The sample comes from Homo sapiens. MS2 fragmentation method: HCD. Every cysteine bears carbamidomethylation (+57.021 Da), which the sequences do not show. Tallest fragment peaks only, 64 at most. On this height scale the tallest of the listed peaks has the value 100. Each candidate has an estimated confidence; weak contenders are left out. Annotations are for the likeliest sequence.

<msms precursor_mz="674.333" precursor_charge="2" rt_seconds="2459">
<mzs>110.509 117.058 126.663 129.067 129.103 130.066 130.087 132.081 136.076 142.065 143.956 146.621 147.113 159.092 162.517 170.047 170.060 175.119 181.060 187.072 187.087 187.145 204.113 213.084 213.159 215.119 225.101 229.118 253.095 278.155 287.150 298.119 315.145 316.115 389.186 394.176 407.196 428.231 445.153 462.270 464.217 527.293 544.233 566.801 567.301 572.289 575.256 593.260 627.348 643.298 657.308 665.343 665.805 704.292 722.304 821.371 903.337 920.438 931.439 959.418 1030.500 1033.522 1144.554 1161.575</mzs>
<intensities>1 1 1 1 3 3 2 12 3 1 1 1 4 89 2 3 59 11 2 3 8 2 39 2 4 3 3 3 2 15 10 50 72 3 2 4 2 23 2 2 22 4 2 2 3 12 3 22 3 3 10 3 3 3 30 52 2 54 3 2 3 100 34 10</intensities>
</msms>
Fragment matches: {"y1": 147.11, "y2": 278.16, "y3": 407.20, "y4": 464.22, "y5": 593.26, "y6": 722.30, "y7": 821.37, "y8": 920.44, "y9": 1033.52, "y10": 1161.58, "b2": 315.15, "b3": 428.23, "b4": 527.29, "y1-H2O": 129.10, "y1-NH3": 130.09, "y3-H2O": 389.19, "y6-H2O": 704.29, "y10-NH3": 1144.55, "y10-H2O++": 572.29, "b2-NH3": 298.12, "a2": 287.15, "internal EG": 187.07, "internal LV": 213.16, "internal VE": 229.12, "internal EEG": 316.12, "internal EEGE": 445.15, "immonium W": 159.09}
Peptide call: WQLVVEEGEMK (very strong, 99%)
Mods: none
Molecular formula: C60H94N14O19S
Matched intensity: 75%
Cleavages seen: 10 of 10
From protein: Ceramide transfer protein (CERT1, Q9Y5P4)
Taxon: Homo sapiens
Observed mass: 1346.651 Da